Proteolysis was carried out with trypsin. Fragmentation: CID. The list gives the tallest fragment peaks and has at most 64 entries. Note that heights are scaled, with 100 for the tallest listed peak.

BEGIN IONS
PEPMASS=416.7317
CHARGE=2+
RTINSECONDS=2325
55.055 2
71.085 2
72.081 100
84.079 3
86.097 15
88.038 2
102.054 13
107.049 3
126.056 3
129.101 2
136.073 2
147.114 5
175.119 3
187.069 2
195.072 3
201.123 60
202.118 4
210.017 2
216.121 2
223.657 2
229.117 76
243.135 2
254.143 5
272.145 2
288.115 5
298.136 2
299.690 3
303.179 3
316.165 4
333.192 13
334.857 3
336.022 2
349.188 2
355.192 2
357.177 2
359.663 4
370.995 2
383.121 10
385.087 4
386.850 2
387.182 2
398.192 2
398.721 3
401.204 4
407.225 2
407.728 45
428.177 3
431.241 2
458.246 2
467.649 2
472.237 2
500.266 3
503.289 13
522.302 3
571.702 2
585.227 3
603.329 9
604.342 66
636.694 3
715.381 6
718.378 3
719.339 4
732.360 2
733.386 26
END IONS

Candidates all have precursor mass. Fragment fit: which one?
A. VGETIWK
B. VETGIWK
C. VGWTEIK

Answer: B
Matched ions (b and y): 5 for A, 8 for B and 2 for C.

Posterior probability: 99%
Fragment assignments:
ion	m/z
Imm-V	72.081
Imm-L/I	86.097
Imm-E	102.054
y1-H2O	129.101
y1	147.114
a2	201.123
b2	229.117
internal-ETG	288.115
y2-NH3	316.165
y2	333.192
b4	387.182
internal-ETGI	401.204
prec-H2O++	407.728
b5	500.266
y4	503.289
y5	604.342
y6-H2O	715.381
y6	733.386